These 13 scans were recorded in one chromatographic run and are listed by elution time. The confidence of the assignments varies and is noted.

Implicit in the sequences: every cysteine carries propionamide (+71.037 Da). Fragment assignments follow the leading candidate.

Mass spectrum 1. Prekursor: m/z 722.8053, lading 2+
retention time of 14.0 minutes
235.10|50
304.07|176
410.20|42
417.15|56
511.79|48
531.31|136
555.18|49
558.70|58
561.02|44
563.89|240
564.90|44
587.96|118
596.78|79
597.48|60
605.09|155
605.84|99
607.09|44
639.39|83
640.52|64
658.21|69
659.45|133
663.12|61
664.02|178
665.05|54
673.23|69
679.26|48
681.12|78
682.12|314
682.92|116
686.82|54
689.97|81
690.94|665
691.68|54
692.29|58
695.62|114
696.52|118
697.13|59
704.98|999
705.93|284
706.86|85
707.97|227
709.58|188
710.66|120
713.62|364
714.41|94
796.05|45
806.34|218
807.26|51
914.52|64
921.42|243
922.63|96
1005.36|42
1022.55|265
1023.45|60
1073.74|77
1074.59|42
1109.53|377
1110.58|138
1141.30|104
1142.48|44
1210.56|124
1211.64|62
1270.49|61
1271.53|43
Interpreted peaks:
- y2+, 304.07
- y3+, 417.15
- y4+, 531.31
- y5+, 659.45
- y6+, 806.34
- y7+, 921.42
- y8+, 1022.55
- y8++, 511.79
- y9+, 1109.53
- y9++, 555.18
- y10+, 1210.56
- y10++, 605.84
- b2+, 235.10
- b6+, 639.39
- b8+, 914.52
- b10+, 1141.30
- b11+, 1270.49
- y8-NH3+, 1005.36
- p-H2O++, 713.62
- y6+ isotope, 807.26
- y8+ isotope, 1023.45
- y9+ isotope, 1110.58
- b10+ isotope, 1142.48
- y10+ isotope, 1211.64
- b11+ isotope, 1271.53
Possible identities:
  M[+15.9949]STSTDM[+15.9949]QNIER	0.99

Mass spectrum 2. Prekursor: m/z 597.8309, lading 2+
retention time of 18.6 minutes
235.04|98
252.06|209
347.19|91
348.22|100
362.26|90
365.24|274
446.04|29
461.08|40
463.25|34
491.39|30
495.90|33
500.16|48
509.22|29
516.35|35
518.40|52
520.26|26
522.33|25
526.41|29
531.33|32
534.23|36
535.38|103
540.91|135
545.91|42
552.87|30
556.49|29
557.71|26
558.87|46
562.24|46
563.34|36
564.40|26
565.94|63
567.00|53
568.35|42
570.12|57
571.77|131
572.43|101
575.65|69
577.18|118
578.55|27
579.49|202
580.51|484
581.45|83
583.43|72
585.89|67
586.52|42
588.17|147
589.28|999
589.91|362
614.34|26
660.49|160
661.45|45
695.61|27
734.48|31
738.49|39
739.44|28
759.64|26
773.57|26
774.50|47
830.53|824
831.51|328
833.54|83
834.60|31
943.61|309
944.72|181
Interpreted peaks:
- y3+, 362.26
- y6+, 660.49
- y7+, 773.57
- y8+, 830.53
- y9+, 943.61
- y10++, 540.91
- b2+, 252.06
- b3+, 365.24
- b5+, 535.38
- b7+, 734.48
- b8+, 833.54
- y5-NH3+, 572.43
- b2-NH3+, 235.04
- b3-H2O+, 347.19
- b3-NH3+, 348.22
- b5-NH3+, 518.40
- y6+ isotope, 661.45
- y8+ isotope, 831.51
- b8+ isotope, 834.60
- y9+ isotope, 944.72
Possible identities:
  NHIGIAQVSQK	0.99

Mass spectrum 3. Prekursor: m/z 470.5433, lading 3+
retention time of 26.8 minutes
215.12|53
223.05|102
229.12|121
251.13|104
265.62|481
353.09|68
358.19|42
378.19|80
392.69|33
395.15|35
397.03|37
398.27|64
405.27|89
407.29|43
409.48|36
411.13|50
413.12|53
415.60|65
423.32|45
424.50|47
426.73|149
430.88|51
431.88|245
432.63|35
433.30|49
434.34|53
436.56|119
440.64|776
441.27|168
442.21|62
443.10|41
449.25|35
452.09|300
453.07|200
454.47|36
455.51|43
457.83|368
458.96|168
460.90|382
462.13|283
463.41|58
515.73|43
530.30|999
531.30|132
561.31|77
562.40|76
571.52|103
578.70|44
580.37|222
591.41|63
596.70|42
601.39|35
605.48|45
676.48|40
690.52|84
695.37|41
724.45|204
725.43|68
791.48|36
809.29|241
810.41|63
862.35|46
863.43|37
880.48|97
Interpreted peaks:
- y3+, 433.30
- y4+, 530.30
- y4++, 265.62
- y5+, 601.39
- y6++, 358.19
- y9++, 515.73
- b2+, 251.13
- b6+, 695.37
- b7+, 809.29
- b7++, 405.27
- b8+, 880.48
- b8++, 440.64
- y10-H2O++, 571.52
- b4-H2O+, 449.25
- b8-H2O++, 431.88
- a2+, 223.05
- b5+ or y10++, 580.37
- y4+ isotope, 531.30
- b7+ isotope, 810.41
Possible identities:
  SYESIDNAPEER	0.99

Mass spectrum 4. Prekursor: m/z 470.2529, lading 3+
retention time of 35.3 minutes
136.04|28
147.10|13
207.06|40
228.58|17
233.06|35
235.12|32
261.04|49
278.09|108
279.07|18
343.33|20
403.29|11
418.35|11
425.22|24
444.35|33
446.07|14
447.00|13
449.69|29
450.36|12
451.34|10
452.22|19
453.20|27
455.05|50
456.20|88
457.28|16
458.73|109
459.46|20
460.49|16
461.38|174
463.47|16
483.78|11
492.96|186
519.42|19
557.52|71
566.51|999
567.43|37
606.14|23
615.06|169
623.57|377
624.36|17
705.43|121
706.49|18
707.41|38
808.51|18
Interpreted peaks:
- y4+, 456.20
- y6++, 343.33
- y8++, 444.35
- y9++, 492.96
- y10++, 566.51
- y11++, 623.57
- b2+, 278.09
- b3+, 425.22
- b2-NH3+, 261.04
- y4+ isotope, 457.28
Possible identities:
  YNFPSDKTPIVK	0.99

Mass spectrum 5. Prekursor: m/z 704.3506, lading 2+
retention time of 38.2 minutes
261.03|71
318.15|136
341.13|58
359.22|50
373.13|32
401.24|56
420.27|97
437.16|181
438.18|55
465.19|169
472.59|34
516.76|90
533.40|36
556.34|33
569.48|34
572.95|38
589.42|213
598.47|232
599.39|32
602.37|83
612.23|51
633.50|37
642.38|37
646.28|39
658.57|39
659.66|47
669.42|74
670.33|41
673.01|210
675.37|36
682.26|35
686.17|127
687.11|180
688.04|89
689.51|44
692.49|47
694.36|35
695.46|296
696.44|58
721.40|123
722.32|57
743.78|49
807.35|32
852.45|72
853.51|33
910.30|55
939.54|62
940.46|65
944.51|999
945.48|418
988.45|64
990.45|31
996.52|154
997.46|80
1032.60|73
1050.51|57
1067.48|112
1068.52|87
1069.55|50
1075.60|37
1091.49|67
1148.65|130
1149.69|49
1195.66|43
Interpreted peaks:
- y4+, 420.27
- y5+, 533.40
- y7+, 721.40
- y8+, 852.45
- y9+, 939.54
- y10+, 996.52
- y11+, 1067.48
- y12+, 1195.66
- y12++, 598.47
- b3+, 341.13
- b6+, 556.34
- b10+, 988.45
- b11+, 1075.60
- y11-NH3+, 1050.51
- y12-H2O++, 589.42
- b7-H2O+, 669.42
- p-H2O++, 695.46
- y7+ isotope, 722.32
- y8+ isotope, 853.51
- y10+ isotope, 997.46
- y11+ isotope, 1068.52
Possible identities:
  VIQAGSMGMISEGK	0.99

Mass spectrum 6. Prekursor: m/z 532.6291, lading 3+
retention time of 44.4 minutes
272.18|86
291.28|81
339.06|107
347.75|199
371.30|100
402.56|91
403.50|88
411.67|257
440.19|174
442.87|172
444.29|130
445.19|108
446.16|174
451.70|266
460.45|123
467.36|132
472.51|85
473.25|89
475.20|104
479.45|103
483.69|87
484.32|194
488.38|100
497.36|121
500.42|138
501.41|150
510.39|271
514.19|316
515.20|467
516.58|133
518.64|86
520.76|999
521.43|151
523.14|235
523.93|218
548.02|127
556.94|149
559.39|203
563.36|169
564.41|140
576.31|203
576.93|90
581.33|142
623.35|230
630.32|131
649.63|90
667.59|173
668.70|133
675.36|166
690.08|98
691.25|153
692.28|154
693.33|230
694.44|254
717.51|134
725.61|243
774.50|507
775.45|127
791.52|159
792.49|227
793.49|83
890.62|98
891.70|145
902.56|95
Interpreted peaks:
- y4+, 488.38
- y5+, 559.39
- y6+, 630.32
- y7+, 717.51
- y8+, 774.50
- y9+, 902.56
- y9++, 451.70
- y11++, 556.94
- y13++, 649.63
- b5+, 484.32
- b6+, 581.33
- b7+, 694.44
- b6-H2O+, 563.36
- b15++ or y15-H2O++, 725.61
- y8+ isotope, 775.45
Possible identities:
  QAVNAPIQGSAADLIK	0.99

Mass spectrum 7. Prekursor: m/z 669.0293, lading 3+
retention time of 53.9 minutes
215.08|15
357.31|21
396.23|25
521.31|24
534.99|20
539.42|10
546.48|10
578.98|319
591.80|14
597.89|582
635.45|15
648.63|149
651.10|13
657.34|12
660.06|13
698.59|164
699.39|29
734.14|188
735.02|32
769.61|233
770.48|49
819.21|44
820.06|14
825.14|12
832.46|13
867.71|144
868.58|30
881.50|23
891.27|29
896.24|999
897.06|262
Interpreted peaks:
- y3+, 357.31
- y12++, 698.59
- y13++, 734.14
- y14++, 769.61
- y15++, 819.21
- y16++, 867.71
- y16+++, 578.98
- y17++, 896.24
- y17+++, 597.89
- b17++, 881.50
- b6-H2O+, 521.31
Possible identities:
  TLGPVAAPTEVHFVNDLPK	0.99

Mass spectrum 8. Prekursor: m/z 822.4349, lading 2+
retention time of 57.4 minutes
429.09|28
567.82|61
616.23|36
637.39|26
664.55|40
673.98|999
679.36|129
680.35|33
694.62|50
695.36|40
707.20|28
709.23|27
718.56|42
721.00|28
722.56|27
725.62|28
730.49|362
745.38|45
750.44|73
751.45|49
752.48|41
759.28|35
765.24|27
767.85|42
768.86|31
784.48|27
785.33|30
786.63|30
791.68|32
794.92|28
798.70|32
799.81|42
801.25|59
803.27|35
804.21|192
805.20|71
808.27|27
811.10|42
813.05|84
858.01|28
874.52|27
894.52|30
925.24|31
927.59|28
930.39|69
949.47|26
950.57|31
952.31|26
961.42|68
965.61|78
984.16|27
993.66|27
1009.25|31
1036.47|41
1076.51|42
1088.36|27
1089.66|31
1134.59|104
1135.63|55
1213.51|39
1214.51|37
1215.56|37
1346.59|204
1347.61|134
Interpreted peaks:
- y6+, 679.36
- y7+, 750.44
- y9+, 950.57
- y11+, 1134.59
- y11++, 567.82
- y13+, 1346.59
- y13++, 673.98
- y14++, 730.49
- b9+, 894.52
- b10+, 965.61
- y6+ isotope, 680.35
- y11+ isotope, 1135.63
- y13+ isotope, 1347.61
Possible identities:
  AILPDPSSLAPNYTGK	0.90

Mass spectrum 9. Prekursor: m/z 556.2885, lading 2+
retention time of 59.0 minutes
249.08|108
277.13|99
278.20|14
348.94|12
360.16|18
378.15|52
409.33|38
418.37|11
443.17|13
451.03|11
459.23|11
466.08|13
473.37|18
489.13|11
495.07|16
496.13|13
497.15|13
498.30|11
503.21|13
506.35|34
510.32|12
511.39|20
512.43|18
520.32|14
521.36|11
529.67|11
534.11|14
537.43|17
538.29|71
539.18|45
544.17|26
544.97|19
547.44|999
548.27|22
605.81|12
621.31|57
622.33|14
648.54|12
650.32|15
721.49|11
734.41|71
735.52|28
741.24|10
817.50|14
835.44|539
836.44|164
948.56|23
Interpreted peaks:
- y4+, 506.35
- y5+, 621.31
- y6+, 734.41
- y7+, 835.44
- y8+, 948.56
- b2+, 277.13
- b3+, 378.15
- y7-H2O++, 409.33
- a2+, 249.08
- p-H2O++, 547.44
- y5+ isotope, 622.33
- y6+ isotope, 735.52
- y7+ isotope, 836.44
Possible identities:
  YLTIDDMIK	0.99

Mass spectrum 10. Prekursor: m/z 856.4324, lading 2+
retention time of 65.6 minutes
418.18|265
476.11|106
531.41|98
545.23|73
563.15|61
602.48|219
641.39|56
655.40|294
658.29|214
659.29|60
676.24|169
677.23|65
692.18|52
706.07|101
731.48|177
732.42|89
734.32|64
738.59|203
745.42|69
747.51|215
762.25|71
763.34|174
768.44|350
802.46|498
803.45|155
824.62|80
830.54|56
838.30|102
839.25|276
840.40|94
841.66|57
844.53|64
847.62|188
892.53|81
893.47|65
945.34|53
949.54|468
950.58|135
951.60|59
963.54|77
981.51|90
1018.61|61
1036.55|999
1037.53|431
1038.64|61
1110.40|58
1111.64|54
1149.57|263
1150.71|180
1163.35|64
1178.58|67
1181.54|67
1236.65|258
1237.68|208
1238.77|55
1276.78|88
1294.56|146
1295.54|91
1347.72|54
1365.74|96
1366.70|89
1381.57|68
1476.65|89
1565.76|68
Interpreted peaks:
- y4+, 418.18
- y5+, 531.41
- y6+, 602.48
- y7+, 731.48
- y8+, 802.46
- y9+, 949.54
- y10+, 1036.55
- y11+, 1149.57
- y12+, 1236.65
- y13+, 1365.74
- y14++, 747.51
- b4+, 476.11
- b5+, 563.15
- b6+, 676.24
- b7+, 763.34
- b9+, 981.51
- b10+, 1110.40
- b11+, 1181.54
- b12+, 1294.56
- b13+, 1381.57
- b15+, 1565.76
- y10-H2O+, 1018.61
- y13-H2O+, 1347.72
- y14-H2O++, 738.59
- b5-H2O+, 545.23
- b6-H2O+, 658.29
- b7-H2O+, 745.42
- b9-H2O+, 963.54
- b11-H2O+, 1163.35
- b14-H2O+, 1476.65
- p-H2O++, 847.62
- b6+ isotope, 677.23
- y7+ isotope, 732.42
- y8+ isotope, 803.45
- y9+ isotope, 950.58
- y10+ isotope, 1037.53
- y11+ isotope, 1150.71
- y12+ isotope, 1237.68
- b12+ isotope, 1295.54
- y13+ isotope, 1366.70
Possible identities:
  MSQESLSFAEALSLAK	0.99

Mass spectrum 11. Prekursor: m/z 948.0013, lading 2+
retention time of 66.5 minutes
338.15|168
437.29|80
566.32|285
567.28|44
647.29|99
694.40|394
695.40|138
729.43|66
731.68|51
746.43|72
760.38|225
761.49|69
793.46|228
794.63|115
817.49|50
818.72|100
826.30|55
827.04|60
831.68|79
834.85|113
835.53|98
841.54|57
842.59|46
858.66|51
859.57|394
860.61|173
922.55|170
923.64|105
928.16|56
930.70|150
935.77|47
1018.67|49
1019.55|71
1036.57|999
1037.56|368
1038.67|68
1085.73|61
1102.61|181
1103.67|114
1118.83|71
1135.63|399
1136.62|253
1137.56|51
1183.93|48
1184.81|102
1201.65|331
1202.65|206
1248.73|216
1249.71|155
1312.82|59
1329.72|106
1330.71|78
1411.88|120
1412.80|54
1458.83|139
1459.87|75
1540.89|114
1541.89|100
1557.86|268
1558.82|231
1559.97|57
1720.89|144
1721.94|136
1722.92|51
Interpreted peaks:
- y3+, 437.29
- y4+, 566.32
- y5+, 694.40
- y6+, 793.46
- y7+, 922.55
- y8+, 1036.57
- y9+, 1135.63
- y10+, 1248.73
- y11+, 1411.88
- y12+, 1540.89
- y13++, 834.85
- b5+, 647.29
- b6+, 760.38
- b7+, 859.57
- b9+, 1102.61
- b10+, 1201.65
- b11+, 1329.72
- b12+, 1458.83
- b13+, 1557.86
- b14+, 1720.89
- y8-H2O+, 1018.67
- y8-NH3+, 1019.55
- b7-H2O+, 841.54
- b9-NH3+, 1085.73
- b11-NH3+, 1312.82
- y2+ or b3-NH3+, 338.15
- y4+ isotope, 567.28
- y5+ isotope, 695.40
- b6+ isotope, 761.49
- y6+ isotope, 794.63
- b7+ isotope, 860.61
- y7+ isotope, 923.64
- y8+ isotope, 1037.56
- b9+ isotope, 1103.67
- y9+ isotope, 1136.62
- b10+ isotope, 1202.65
- y10+ isotope, 1249.71
- b11+ isotope, 1330.71
- y11+ isotope, 1412.80
- b12+ isotope, 1459.87
- y12+ isotope, 1541.89
- b13+ isotope, 1558.82
- b14+ isotope, 1721.94
Possible identities:
  ILQEYLVNEVQEVYR	0.99

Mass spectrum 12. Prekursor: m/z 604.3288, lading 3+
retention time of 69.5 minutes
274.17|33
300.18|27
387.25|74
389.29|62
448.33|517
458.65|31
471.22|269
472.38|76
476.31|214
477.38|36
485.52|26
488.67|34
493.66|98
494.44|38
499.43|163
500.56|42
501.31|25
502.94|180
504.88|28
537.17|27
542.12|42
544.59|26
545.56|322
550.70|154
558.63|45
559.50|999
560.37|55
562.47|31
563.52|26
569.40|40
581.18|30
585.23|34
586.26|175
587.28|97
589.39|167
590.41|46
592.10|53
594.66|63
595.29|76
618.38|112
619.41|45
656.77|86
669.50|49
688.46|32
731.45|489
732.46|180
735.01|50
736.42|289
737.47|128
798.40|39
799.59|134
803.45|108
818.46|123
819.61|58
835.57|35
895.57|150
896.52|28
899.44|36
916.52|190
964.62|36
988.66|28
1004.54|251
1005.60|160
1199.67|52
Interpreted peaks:
- y2+, 274.17
- y4+, 499.43
- y6+, 669.50
- y8+, 895.57
- y8++, 448.33
- y9++, 504.88
- y10++, 562.47
- y13++, 735.01
- y14++, 799.59
- b5+, 589.39
- b6+, 688.46
- b7+, 803.45
- b8+, 916.52
- b11+, 1199.67
- b12++, 656.77
- y4+ isotope, 500.56
- b5+ isotope, 590.41
- y8+ isotope, 896.52
Possible identities:
  NVEFVVDIPEGLPQVR	0.99

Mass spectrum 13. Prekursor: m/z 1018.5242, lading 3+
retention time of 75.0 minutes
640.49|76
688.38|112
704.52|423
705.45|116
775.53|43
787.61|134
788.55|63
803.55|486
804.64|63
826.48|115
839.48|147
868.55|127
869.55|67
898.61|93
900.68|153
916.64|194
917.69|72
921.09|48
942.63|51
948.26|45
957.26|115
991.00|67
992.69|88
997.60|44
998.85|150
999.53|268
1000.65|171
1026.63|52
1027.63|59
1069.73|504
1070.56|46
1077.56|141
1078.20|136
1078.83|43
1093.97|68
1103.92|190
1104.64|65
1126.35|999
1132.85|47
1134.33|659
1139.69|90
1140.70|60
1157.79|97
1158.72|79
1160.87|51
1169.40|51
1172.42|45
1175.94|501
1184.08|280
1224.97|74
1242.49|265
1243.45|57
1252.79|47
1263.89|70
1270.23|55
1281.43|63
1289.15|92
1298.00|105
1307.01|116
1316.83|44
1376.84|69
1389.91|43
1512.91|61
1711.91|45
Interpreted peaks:
- y6+, 704.52
- y7+, 803.55
- y8+, 916.64
- b8+, 868.55
- b9+, 999.53
- b20++, 1069.73
- b21++, 1126.35
- b22++, 1175.94
- b26++, 1389.91
- y8-H2O+, 898.61
- b16-H2O++, 839.48
- y6+ isotope, 705.45
- y7+ isotope, 804.64
- b8+ isotope, 869.55
- y8+ isotope, 917.69
- b9+ isotope, 1000.65
Possible identities:
  LPQGVEMIMPGDNITVEAELIVPIAM[+15.9949]EK	0.60
  none of these	0.40

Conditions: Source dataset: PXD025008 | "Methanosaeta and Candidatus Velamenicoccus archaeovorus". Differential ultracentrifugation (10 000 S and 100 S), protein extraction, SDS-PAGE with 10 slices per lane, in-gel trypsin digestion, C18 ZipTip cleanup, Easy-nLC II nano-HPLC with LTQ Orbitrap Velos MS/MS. Digest: trypsin. Data were collected with CID fragmentation on LTQ Orbitrap Velos. Low-resolution MS/MS; allow 0.5 m/z on fragment masses.